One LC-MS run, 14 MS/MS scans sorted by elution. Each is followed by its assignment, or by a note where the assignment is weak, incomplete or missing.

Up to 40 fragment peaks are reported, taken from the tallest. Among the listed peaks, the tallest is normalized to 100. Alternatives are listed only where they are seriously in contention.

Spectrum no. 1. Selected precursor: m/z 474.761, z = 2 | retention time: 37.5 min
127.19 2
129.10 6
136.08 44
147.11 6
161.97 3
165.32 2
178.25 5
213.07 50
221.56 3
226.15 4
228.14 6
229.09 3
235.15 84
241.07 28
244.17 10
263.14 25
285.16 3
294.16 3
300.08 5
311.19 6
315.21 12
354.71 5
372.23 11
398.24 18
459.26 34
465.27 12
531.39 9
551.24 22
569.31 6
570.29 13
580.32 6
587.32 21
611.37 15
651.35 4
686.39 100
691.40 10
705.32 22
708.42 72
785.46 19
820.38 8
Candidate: VYSQLNPK - 80% or other - 20%
Fragment annotation: {"y1": 147.11, "y2": 244.17, "y6": 686.39, "b2": 263.14, "y1-H2O": 129.10, "y2-H2O": 226.15, "a2": 235.15, "imm(Y)": 136.08}

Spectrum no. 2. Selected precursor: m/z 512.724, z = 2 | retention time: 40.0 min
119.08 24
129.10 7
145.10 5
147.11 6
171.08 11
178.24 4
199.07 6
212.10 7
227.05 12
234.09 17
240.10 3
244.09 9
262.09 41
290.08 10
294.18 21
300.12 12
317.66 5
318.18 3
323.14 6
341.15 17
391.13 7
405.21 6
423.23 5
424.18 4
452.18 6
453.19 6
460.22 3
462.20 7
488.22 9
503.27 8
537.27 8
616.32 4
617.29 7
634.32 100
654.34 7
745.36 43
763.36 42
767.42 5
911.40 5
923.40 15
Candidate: TC(+57.02)EPNEFK - 99%
Fragment annotation: {"y1": 147.11, "y2": 294.18, "y3": 423.23, "y4": 537.27, "y5": 634.32, "y5++": 317.66, "y6": 763.36, "y7": 923.40, "y7++": 462.20, "b2": 262.09, "b3": 391.13, "y1-H2O": 129.10, "y3-H2O": 405.21, "y5-H2O": 616.32, "y6-H2O": 745.36, "y7-H2O++": 453.19, "a2": 234.09, "internal PN": 212.10, "internal NE": 244.09, "internal C(+57.02)E": 290.08, "internal EPN-H2O": 323.14, "internal EPN": 341.15, "internal PNEF": 488.22}

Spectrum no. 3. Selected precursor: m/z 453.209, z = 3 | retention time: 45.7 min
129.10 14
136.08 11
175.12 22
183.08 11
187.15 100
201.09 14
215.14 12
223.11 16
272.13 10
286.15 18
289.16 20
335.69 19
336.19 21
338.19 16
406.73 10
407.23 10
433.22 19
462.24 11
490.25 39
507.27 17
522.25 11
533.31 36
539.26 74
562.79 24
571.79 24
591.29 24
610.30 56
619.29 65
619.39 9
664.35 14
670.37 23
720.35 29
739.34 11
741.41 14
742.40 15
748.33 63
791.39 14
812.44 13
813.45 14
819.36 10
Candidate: REFGEEASYNR - 99%
Fragment annotation: {"y1": 175.12, "y2": 289.16, "y4": 539.26, "y5": 610.30, "y6": 739.34, "b2": 286.15, "b3": 433.22, "b4": 490.25, "b5": 619.29, "b6": 748.33, "b7": 819.36, "y2-NH3": 272.13, "a5": 591.29, "internal EA-H2O": 183.08, "internal EA": 201.09, "imm(Y)": 136.08}
Likely interfering peptide: TIEAEAAHGTVTR (3+), giving b2 215.14, y5 533.31, y6 670.37, y7 741.41, y8 812.44

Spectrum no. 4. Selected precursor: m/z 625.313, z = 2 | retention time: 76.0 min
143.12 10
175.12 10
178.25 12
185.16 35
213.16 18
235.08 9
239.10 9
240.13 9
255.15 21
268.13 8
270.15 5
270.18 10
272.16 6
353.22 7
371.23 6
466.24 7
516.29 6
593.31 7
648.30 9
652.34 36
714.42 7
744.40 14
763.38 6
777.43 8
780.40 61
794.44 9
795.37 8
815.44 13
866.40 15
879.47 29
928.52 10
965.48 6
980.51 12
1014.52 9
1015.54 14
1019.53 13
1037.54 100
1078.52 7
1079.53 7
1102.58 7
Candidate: M(+15.99)SSLAEVNLNR - 90%
Fragment annotation: {"y1": 175.12, "y4": 516.29, "y6": 744.40, "y7": 815.44, "y8": 928.52, "y9": 1015.54, "y10": 1102.58, "b2": 235.08, "prec-CH4SO++": 593.31}
Likely interfering peptide: VLGTVQSVQYR (2+), giving b2 213.16, b3 270.18, b4 371.23, y6 780.40, y7 879.47, y8 980.51, y9 1037.54

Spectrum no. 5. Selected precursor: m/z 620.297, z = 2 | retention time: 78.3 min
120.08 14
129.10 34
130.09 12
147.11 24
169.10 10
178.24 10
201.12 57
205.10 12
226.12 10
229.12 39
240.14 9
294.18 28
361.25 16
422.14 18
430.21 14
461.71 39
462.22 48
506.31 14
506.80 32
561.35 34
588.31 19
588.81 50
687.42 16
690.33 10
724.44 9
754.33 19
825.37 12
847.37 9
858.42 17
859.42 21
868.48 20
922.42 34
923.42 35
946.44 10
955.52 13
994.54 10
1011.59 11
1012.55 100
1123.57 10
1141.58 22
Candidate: FGIPAAC(+57.02)TGAM(+15.99)K - 99%
Fragment annotation: {"y1": 147.11, "y7": 754.33, "y8": 825.37, "y9": 922.42, "y9++": 461.71, "b2": 205.10, "b10": 946.44, "y1-H2O": 129.10, "y1-NH3": 130.09, "y7-CH4SO": 690.33, "y9-CH4SO": 858.42, "imm(F)": 120.08, "y9 13C": 923.42}
Likely interfering peptide: VEGSGSYSITIK (2+), giving b2 229.12, y3 361.25, y8 868.48, y9 955.52, y11 1141.58

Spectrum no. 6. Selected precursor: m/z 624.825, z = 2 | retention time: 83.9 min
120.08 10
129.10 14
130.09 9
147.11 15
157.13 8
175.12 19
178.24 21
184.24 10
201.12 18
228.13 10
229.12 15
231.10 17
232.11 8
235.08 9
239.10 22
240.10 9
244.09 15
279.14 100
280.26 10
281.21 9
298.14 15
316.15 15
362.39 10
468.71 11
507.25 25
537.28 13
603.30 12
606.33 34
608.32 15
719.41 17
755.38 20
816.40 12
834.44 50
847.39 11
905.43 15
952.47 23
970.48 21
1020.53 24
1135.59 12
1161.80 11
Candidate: LDSVDIVSSSAR - 99%
Fragment annotation: {"y1": 175.12, "y5": 507.25, "y6": 606.33, "y7": 719.41, "y8": 834.44, "y10": 1020.53, "b2": 229.12, "b3": 316.15, "b3-H2O": 298.14, "a2": 201.12}

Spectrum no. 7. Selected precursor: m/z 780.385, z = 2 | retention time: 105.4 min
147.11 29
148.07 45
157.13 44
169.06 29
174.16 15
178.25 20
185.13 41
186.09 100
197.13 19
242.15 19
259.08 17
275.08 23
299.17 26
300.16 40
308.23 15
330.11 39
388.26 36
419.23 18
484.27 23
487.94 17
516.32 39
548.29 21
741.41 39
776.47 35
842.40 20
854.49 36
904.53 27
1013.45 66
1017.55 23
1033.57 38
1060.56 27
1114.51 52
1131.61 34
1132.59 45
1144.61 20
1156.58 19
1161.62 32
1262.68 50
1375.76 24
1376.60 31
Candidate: (-17.03)-QM(+15.99)AVNYLSAVHATR - 99%
Fragment annotation: {"y4": 484.27, "y7": 741.41, "y8": 854.49, "y9": 1017.55, "y10": 1131.61, "b2": 259.08, "b3": 330.11, "y8-NH3++": 419.23}

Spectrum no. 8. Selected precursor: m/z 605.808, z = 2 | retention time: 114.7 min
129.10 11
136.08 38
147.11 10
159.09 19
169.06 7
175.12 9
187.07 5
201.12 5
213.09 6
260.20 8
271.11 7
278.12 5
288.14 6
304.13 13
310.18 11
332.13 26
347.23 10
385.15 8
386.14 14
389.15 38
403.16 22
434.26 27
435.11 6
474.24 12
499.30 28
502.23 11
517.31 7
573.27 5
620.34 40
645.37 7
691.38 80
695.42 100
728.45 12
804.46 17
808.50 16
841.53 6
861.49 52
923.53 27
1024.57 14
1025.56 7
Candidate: EGYGLAWSSLK - 99%
Fragment annotation: {"y1": 147.11, "y2": 260.20, "y3": 347.23, "y4": 434.26, "y5": 620.34, "y6": 691.38, "y7": 804.46, "y8": 861.49, "b2": 187.07, "y1-H2O": 129.10, "b2-H2O": 169.06, "b3-H2O": 332.13, "b4-H2O": 389.15, "b5-H2O": 502.23, "b6-H2O": 573.27, "internal SL": 201.12, "internal GYG": 278.12, "internal WSSL": 474.24, "imm(Y)": 136.08, "imm(W)": 159.09}
Likely interfering peptide: WTDLPVPINR (2+), giving y1 175.12, b2 288.14, b3 403.16, y4 499.30, y6 695.42, y7 808.50, y8 923.53

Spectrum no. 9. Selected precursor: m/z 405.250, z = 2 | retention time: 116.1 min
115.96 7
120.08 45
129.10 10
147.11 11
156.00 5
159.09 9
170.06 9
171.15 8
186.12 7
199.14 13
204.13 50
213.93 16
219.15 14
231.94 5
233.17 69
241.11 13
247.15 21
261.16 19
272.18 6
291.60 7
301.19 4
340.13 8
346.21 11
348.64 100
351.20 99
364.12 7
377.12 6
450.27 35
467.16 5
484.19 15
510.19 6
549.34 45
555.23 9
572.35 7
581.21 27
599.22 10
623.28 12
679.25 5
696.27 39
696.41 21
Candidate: LFVVFGK - 98%
Fragment annotation: {"y1": 147.11, "y2": 204.13, "y3": 351.20, "y4": 450.27, "y5": 549.34, "y6": 696.41, "b2": 261.16, "y1-H2O": 129.10, "y2-H2O": 186.12, "a2": 233.17, "internal VV-CO": 171.15, "internal VV": 199.14, "internal FV-CO": 219.15, "internal FV": 247.15, "internal FVV": 346.21, "imm(F)": 120.08}

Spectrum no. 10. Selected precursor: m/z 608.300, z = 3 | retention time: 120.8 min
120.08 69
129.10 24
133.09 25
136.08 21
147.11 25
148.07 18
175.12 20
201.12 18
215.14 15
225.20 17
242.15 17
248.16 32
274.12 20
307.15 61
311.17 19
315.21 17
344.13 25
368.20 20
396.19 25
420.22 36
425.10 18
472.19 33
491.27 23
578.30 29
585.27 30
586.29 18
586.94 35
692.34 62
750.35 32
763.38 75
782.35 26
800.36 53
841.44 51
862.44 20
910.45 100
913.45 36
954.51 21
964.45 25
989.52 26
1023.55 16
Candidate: ISQPMDQIFANSAIC(+57.02)K - 99%
Fragment annotation: {"y1": 147.11, "y2": 307.15, "y3": 420.22, "y4": 491.27, "y5": 578.30, "y6": 692.34, "y7": 763.38, "y8": 910.45, "b2": 201.12, "b7": 800.36, "b8": 913.45, "y1-H2O": 129.10, "b3-H2O": 311.17, "b7-H2O": 782.35, "internal QI": 242.15, "internal IC(+57.02)": 274.12, "internal PMD": 344.13, "internal QPMD": 472.19, "internal PMDQI": 585.27, "imm(F)": 120.08}

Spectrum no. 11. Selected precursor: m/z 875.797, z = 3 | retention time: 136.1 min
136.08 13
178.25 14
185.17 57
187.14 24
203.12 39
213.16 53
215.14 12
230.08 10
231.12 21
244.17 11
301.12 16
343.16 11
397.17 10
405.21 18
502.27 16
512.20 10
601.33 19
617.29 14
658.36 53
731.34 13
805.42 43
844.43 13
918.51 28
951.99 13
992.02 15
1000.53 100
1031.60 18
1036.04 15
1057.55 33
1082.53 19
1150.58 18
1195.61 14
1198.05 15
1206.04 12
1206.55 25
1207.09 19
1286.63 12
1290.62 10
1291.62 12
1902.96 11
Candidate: VIIGGDAPPSDDDKTLLLFGPVNSGK - 90%
Fragment annotation: {"y4": 405.21, "y6": 601.33, "y7": 658.36, "y8": 805.42, "y9": 918.51, "y10": 1031.60, "y18": 1902.96, "y18++": 951.99, "y19++": 1000.53, "y20++": 1036.04, "y23++": 1150.58, "b2": 213.16, "y19-NH3++": 992.02, "a2": 185.17, "internal TL-CO": 187.14, "internal TL": 215.14, "internal GGD": 230.08, "internal GGDA": 301.12, "internal IGGD": 343.16, "internal PPSD": 397.17, "internal PPSDD": 512.20}

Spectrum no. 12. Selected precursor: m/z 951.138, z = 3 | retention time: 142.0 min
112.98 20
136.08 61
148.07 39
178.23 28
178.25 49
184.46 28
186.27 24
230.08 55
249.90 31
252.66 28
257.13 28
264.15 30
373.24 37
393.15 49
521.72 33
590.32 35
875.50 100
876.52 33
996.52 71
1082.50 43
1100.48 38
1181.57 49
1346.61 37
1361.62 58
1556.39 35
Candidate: MTDGTPTHAGIVVYSMTDVPLGFGVSAK - 60% or other - 40%
Fragment annotation: {"y9": 875.50, "b11": 1082.50, "b12": 1181.57, "y6-H2O": 590.32, "imm(Y)": 136.08}

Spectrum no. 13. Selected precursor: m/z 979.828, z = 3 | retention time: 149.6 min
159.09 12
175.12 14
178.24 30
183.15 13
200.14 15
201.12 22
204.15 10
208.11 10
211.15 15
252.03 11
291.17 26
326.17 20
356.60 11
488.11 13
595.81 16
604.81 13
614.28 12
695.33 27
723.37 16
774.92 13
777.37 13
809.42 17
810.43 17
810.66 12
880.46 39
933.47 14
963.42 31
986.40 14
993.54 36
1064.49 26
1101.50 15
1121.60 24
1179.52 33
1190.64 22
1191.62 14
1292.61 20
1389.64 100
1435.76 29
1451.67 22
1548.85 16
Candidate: SGISDVHLALQSLNLPLDTADEDEIGSK - 90%
Fragment annotation: {"y3": 291.17, "y7": 777.37, "y9": 963.42, "y10": 1064.49, "y11": 1179.52, "y12": 1292.61, "y13": 1389.64, "y13++": 695.33, "b8": 809.42, "b9": 880.46, "b10": 993.54, "b11": 1121.60, "b12++": 604.81, "b14": 1435.76, "b15": 1548.85, "b15++": 774.92, "b12-H2O": 1190.64, "b12-NH3": 1191.62, "b12-H2O++": 595.81, "internal LP-CO": 183.15, "internal IS": 201.12, "internal LP": 211.15, "internal PLD": 326.17}

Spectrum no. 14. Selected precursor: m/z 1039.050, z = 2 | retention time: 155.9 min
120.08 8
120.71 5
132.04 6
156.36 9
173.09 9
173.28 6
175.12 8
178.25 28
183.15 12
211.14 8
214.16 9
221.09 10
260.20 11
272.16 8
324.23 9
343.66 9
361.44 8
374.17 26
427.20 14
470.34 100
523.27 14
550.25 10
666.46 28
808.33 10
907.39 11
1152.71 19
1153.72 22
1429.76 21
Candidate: YGLTDEM(+15.99)VLPFEPVPIIK - 90%
Fragment annotation: {"y2": 260.20, "y4": 470.34, "y6": 666.46, "y10": 1152.71, "b2": 221.09, "b5": 550.25, "b7-H2O": 808.33, "b8-H2O": 907.39, "internal LP-CO": 183.15, "internal LP": 211.14, "internal GLT": 272.16, "internal PII": 324.23, "internal PFE": 374.17, "imm(F)": 120.08, "y10 13C": 1153.72}

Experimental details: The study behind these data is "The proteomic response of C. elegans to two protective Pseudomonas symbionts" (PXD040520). The sample under study is from Caenorhabditis elegans. About 1,500 worms per replicate were lysed with SDS/guanidinium buffer, sonicated with glass beads, reduced, alkylated and digested by SP3. Label-free DDA HCD nanoLC-MS/MS used a 2 h gradient on a 50 cm C18 column with an Orbitrap Fusion Lumos. The sample: material: whole body; genotype: wild type; treatment: Pseudomonas lurida MYb11; time: 12 h post L4 (young adult); medium: peptone-free medium plates. Digestion enzyme: trypsin. MS2 spectra: HCD, acquired on Orbitrap Fusion Lumos.